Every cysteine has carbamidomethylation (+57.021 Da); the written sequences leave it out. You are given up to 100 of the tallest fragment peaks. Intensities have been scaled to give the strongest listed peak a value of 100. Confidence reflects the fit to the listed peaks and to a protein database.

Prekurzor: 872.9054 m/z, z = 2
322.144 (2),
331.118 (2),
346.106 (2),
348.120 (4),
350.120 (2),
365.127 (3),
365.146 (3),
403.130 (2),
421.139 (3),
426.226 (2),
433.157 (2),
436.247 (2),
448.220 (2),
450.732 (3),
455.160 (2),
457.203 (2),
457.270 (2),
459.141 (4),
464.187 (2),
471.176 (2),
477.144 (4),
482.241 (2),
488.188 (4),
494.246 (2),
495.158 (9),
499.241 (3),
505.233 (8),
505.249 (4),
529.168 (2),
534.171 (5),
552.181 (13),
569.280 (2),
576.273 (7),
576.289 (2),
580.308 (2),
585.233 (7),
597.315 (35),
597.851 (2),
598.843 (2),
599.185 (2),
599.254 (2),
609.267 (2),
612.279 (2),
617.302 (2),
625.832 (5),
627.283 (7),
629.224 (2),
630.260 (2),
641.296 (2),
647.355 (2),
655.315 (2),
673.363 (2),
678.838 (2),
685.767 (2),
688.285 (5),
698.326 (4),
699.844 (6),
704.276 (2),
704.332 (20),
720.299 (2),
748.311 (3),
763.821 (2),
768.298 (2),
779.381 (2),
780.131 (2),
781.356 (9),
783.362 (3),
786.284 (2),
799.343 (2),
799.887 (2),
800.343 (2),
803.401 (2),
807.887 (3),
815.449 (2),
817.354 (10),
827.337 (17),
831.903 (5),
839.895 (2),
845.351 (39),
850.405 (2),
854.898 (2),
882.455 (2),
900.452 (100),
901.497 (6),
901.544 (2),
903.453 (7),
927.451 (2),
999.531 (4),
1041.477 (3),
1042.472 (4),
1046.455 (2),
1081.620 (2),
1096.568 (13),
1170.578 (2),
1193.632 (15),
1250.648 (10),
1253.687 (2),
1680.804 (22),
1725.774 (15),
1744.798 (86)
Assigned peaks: 448.220 is y4, 505.233 is y5, 576.273 is y6, 704.332 is y8, 803.401 is y9, 900.452 is y10, 450.732 is y10^2+, 999.531 is y11, 1096.568 is y12, 1193.632 is y13, 597.315 is y13^2+, 1250.648 is y14, 625.832 is y14^2+, 495.158 is b4, 552.181 is b5, 845.351 is b8, 1041.477 is b10, 882.455 is y10-H2O, 346.106 is b3-H2O, 477.144 is b4-H2O, 534.171 is b5-H2O, 585.233 is b6-CH4SO, 781.356 is b8-CH4SO, 827.337 is b8-H2O, 817.354 is a8, 1744.798 is precursor, 348.120 is SEM internal, 1042.472 is b10 iso1
ID: M[Oxidation]SEMGPPVPVGAAGASDR, probability 0.75; alternatively MSEM[Oxidation]GPPVPVGAAGASDR, probability 0.25
Neutral mass: 1743.796 Da

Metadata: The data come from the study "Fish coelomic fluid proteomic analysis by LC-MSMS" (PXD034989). The digestion used trypsin. Acquisition instrument: timsTOF Pro.